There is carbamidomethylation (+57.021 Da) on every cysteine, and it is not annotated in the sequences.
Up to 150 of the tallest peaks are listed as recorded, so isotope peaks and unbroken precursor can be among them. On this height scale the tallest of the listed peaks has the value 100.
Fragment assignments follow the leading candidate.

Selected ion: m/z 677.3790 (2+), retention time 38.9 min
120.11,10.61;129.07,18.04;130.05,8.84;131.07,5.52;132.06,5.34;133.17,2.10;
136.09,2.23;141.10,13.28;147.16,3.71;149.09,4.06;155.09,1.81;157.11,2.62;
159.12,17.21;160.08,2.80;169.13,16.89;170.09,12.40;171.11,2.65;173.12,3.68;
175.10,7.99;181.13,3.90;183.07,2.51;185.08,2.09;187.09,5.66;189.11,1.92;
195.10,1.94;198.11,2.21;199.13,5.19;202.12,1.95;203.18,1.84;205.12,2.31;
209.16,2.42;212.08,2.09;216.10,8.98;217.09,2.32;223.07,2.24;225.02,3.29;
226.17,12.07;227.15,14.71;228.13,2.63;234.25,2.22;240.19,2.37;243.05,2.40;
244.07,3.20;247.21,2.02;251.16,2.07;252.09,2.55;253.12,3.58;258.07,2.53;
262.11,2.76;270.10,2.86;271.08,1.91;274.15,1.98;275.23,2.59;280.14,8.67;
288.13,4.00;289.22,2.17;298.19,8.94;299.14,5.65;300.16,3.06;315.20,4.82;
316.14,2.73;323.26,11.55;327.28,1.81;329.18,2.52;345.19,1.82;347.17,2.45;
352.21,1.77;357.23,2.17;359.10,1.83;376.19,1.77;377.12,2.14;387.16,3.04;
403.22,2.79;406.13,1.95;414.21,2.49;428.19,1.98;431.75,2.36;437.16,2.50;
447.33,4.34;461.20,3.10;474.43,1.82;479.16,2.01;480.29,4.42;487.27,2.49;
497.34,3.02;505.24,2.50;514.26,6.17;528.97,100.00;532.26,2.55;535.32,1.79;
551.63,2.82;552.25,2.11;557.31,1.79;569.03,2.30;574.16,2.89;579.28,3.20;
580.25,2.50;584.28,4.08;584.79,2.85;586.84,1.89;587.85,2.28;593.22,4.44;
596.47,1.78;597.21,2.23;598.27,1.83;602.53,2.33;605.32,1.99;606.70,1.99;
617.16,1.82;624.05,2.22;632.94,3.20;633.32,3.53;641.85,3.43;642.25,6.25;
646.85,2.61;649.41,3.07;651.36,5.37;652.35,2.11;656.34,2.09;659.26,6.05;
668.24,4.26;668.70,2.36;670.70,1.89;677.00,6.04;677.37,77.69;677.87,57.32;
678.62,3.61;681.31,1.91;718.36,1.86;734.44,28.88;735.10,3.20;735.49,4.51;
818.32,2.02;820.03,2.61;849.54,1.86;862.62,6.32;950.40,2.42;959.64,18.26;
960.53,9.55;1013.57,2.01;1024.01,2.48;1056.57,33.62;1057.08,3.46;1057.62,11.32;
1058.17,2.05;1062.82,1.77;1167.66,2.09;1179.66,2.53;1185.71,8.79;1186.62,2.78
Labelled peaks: y9 2+ 528.97, y9 1056.57, y6 734.44, y8 959.64, b2 169.13, a2 141.10, y8 isotope 960.53, b3 298.19, y10 1185.71, b3-H2O 280.14, y1 175.10, a3 270.10, y10 isotope 1186.62, y1-H2O 157.11, b11 1179.66, immonium Y 136.09, b4-H2O 377.12, y10-H2O 1167.66
Peptide: APEPPKPYSLVR
Probability: 0.99
Error: -1.3 ppm
Intensity explained: 31%
Cleavages seen: 5 of 11
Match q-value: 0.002
Protein: Serine/arginine repetitive matrix protein 2 (Srrm2, Q8BTI8)
Position in protein: 164-175
Cleavage: one end was not made by the enzyme
Residues the ladder does not order: A1-P2, P5-K6, P7-V11

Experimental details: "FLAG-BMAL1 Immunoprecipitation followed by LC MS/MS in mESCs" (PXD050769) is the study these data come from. This sample is of Mus musculus origin. Recorded for this sample: strain: embryonic stem cells; material: nuclear extract; genotype: FLAG-BMAL1 expressing; treatment: anti-FLAG immunoprecipitation; extract: anti-FLAG pull-down, on-bead tryptic digest. Protease for the digest: trypsin. Spectra from LTQ Orbitrap, fragmentation method HCD. Fragment masses are of low resolution, good to about 0.5 m/z.